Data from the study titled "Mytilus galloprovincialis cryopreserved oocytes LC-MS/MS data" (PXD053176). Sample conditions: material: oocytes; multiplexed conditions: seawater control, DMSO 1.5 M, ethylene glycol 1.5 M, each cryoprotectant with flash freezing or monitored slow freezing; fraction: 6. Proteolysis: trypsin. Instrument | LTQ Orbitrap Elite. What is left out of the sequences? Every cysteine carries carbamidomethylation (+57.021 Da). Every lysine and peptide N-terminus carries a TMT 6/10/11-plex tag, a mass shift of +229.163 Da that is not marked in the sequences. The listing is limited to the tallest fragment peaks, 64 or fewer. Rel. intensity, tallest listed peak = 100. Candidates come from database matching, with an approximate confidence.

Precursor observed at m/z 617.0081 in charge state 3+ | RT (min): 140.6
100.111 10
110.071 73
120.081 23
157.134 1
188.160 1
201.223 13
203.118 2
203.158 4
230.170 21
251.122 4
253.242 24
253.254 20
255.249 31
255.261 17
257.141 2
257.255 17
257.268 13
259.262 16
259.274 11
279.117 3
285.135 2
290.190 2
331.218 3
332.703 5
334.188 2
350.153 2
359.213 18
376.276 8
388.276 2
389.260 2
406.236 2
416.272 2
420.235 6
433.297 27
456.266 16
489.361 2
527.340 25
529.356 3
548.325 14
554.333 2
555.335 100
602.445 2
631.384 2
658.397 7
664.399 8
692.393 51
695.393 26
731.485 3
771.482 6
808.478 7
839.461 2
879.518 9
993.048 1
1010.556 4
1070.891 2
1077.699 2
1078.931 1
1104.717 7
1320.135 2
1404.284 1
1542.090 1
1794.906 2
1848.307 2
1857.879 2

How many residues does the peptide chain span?
It has 12 residues.

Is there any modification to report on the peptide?
No modifications to list.

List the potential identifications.
1) EPVHFMAIFDGK | firm, 99%

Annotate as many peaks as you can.
H immonium: 110.071
F immonium: 120.081
whole tag: 230.170
internal FM-CO: 251.122
internal HF-CO: 257.141
internal FM: 279.117
internal HF: 285.135
a(1): 331.218
internal PVH: 334.188
internal FMA: 350.153
b(1): 359.213
y(1): 376.276
y(2)-NH3: 416.272
b(5)++: 420.235
y(2): 433.297
b(2): 456.266
a(3): 527.340
y(3): 548.325
b(3): 555.335
a(4): 664.399
b(4): 692.393
y(4): 695.393
y(5): 808.478
b(5): 839.461
y(6): 879.518
y(7): 1010.556

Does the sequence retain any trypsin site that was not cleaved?
No site was missed.